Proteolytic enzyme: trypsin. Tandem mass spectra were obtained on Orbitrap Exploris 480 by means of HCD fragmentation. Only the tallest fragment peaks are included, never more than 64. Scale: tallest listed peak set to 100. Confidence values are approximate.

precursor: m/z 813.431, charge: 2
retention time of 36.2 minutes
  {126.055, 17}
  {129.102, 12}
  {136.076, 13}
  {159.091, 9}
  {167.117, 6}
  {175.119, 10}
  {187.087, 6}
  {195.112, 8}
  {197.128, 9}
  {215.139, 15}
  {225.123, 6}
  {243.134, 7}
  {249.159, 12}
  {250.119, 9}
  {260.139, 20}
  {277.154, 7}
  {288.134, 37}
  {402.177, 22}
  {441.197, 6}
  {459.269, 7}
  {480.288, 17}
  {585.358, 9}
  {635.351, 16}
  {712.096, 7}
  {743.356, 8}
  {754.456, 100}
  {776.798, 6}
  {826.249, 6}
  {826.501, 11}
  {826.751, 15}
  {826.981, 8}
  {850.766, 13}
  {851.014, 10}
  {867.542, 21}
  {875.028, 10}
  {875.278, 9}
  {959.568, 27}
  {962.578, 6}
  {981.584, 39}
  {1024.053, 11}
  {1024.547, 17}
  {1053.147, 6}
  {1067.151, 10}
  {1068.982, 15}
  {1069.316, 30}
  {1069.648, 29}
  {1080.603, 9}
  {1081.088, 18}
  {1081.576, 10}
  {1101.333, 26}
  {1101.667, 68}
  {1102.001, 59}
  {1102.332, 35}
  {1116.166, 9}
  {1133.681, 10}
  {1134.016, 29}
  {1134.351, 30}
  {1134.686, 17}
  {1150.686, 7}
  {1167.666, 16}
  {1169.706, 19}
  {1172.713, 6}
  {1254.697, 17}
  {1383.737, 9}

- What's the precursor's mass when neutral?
  1624.847 Da, i.e. (m/z − 1.00728) × 2.

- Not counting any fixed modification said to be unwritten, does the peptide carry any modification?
  No modification to report.

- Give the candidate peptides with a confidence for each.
  EIESWNLPVVQGVR
Confidence in the match: 90%

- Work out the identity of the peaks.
  754.456: y7
981.584: y9
867.542: y8
1254.697: y11
1167.666: y10
215.139: a2
175.119: y1
1383.737: y12
159.091: imm. W
243.134: b2
459.269: y4
441.197: b4-H2O
225.123: b2-H2O
Likely co-fragmented peptide: TWNYPPPPVIIRPQPPPPRPVPPSPIPLPVKPSLYR, 5+, precursor 812.87. Ions: b2 288.134, b3 402.177, y5 635.351, y8 959.568, y10 1169.706